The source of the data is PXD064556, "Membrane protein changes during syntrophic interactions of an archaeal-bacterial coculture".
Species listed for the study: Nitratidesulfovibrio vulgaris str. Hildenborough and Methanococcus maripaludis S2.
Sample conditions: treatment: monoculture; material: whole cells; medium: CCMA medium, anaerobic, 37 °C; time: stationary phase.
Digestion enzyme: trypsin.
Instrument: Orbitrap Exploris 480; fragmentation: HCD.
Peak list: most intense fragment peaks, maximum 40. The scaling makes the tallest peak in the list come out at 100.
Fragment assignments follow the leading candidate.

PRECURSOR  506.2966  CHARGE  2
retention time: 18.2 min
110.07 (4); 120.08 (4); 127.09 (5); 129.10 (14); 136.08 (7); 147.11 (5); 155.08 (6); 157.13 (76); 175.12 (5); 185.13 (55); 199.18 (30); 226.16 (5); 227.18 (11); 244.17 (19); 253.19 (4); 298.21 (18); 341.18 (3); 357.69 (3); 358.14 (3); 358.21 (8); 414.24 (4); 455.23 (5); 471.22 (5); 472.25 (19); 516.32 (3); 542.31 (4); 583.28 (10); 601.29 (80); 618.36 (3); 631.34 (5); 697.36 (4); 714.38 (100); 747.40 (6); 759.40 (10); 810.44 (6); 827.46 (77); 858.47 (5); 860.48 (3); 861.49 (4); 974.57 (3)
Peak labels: 147.11 (y_1 +K); 244.17 (y_2 +P); 358.21 (y_3 +N); 472.25 (y_4 +N); 601.29 (y_5 +E); 714.38 (y_6 +I); 357.69 (y_6 2+); 827.46 (y_7 +L); 414.24 (y_7 2+); 185.13 (b_2 +AL); 298.21 (b_3 +L); 129.10 (y_1-H2O); 226.16 (y_2-H2O); 341.18 (y_3-NH3); 455.23 (y_4-NH3); 583.28 (y_5-H2O); 697.36 (y_6-NH3); 810.44 (y_7-NH3); 157.13 (a_2); 199.18 (int. LL-CO); 227.18 (int. LL); 358.14 (int. ENN); 471.22 (int. IENN)
Rank 1: ALLIENNPK [0.99]
Formula: C45H78N12O14
Precursor mass error: +2.6 ppm
Bonds covered: 7 of 8
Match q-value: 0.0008
Species: Methanococcus maripaludis
Peptide ends: one end was not made by the enzyme